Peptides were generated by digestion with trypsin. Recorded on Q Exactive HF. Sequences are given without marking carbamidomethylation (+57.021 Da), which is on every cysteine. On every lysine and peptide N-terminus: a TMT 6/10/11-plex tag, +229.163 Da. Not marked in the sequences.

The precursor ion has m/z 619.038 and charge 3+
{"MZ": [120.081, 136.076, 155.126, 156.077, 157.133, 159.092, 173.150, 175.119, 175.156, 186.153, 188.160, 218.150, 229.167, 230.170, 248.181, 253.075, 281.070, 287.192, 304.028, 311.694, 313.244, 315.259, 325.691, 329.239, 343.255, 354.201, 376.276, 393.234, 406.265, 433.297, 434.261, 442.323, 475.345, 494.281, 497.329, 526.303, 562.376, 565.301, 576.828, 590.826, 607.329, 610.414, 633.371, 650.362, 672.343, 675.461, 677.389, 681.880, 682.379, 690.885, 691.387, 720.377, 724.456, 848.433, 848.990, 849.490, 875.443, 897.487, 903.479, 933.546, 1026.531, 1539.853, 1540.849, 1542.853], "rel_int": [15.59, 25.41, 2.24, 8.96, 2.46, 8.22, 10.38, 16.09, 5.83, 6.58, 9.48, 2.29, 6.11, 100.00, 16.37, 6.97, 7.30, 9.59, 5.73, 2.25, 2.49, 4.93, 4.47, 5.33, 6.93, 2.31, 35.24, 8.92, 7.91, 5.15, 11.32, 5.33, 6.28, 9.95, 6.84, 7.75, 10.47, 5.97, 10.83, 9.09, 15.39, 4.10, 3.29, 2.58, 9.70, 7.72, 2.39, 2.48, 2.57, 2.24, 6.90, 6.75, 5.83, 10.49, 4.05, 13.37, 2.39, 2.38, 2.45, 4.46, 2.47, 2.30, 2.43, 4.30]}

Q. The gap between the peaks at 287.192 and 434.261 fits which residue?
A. Here the gap is 147.069, a match for phenylalanine (F) with its residue mass of 147.068.

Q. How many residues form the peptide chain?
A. 10 residues in total.

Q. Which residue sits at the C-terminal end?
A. Lysine [K].

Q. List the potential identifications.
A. GFMKEELSVK
Estimated confidence: firm, 99%

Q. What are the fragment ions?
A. 120.081 is imm. F; 230.170 is whole tag; 287.192 is b1; 376.276 is y1; 406.265 is a2; 434.261 is b2; 475.345 is y2; 526.303 is b5++; 562.376 is y3; 565.301 is b3; 590.826 is b6++; 675.461 is y4; 681.880 is b8-H2O++; 682.379 is b8-H2O++ isotope; 690.885 is b8++; 933.546 is y6